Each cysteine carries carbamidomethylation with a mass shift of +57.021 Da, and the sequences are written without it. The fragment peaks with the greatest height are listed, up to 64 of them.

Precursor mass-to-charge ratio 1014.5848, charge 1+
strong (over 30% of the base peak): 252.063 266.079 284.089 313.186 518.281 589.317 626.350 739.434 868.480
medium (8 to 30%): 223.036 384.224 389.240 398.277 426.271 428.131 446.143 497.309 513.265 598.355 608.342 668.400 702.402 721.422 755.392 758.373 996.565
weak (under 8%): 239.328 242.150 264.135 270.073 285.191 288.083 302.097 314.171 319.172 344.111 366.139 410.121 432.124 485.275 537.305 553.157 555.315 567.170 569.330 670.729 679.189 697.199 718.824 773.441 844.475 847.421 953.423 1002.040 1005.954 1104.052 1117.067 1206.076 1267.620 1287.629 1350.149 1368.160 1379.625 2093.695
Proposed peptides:
1. GLAAIAEIEK (confidence 99%)
Modifications: none; Mass error: +1.8 ppm; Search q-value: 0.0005; Species: Nematostella vectensis
Explained peaks: 626.350 b7, 589.317 y5, 739.434 b8, 313.186 b4, 518.281 y4, 868.480 b9, 426.271 b5, 389.240 y3, 497.309 b6, 996.565 precursor-H2O, 398.277 a5, 598.355 a7, 608.342 b7-H2O, 702.402 y6, 721.422 b8-H2O, 242.150 b3, 773.441 y7, 844.475 y8, 314.171 internal IAE, 285.191 a4

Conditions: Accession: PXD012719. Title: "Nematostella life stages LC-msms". Species: Nematostella vectensis. Enzyme used for proteolysis: trypsin. The experiment used Q Exactive as its mass spectrometer. The peak lists were processed by MaxQuant, which moves fragments of known charge to their 1+ m/z.